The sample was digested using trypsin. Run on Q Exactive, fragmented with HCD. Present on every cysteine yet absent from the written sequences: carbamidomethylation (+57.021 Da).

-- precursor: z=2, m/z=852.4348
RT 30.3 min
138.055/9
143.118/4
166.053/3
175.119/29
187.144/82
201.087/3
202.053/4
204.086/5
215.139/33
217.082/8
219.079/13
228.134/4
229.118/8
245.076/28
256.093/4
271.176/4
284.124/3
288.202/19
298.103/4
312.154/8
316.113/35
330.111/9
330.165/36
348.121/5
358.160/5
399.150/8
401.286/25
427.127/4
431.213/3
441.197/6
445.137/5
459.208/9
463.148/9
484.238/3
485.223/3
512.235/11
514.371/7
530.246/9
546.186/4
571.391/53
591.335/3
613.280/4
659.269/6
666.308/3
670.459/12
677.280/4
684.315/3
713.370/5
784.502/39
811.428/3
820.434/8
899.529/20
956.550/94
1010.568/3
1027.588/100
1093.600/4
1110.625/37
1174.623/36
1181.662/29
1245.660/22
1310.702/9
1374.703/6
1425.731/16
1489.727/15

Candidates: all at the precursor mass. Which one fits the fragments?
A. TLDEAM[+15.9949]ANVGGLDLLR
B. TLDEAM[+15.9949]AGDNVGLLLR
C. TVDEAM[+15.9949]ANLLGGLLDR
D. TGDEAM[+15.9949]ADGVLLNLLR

(B)
A count of matched b and y ions gives 14 for A, 19 for B, 1 for C and 3 for D.

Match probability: 99%
Peak labels:
ion	m/z
y1	175.119
y2	288.202
y3	401.286
y4	514.371
y5	571.391
y6	670.459
y7	784.502
y8	899.529
y9	956.550
y10	1027.588
y11	1174.623
y12	1245.660
y13	1374.703
y14	1489.727
b2	215.139
b3	330.165
b4	459.208
b5	530.246
b6	677.280
y2-NH3	271.176
y10-NH3	1010.568
y11-CH4SO	1110.625
y12-CH4SO	1181.662
y13-CH4SO	1310.702
y14-CH4SO	1425.731
b3-H2O	312.154
b4-H2O	441.197
b5-H2O	512.235
b6-CH4SO	613.280
b6-H2O	659.269
b7-CH4SO	684.315
a2	187.144
a4	431.213
parent-CH4SO²⁺	820.434
internal EA	201.087
internal DE-CO	217.082
internal AM[+15.9949]	219.079
internal LD	229.118
internal DE	245.076
internal DEA-H2O	298.103
internal DEA	316.113
internal EAM[+15.9949]-H2O	330.111
internal EAM[+15.9949]	348.121
internal LDE	358.160
internal DEAM[+15.9949]	463.148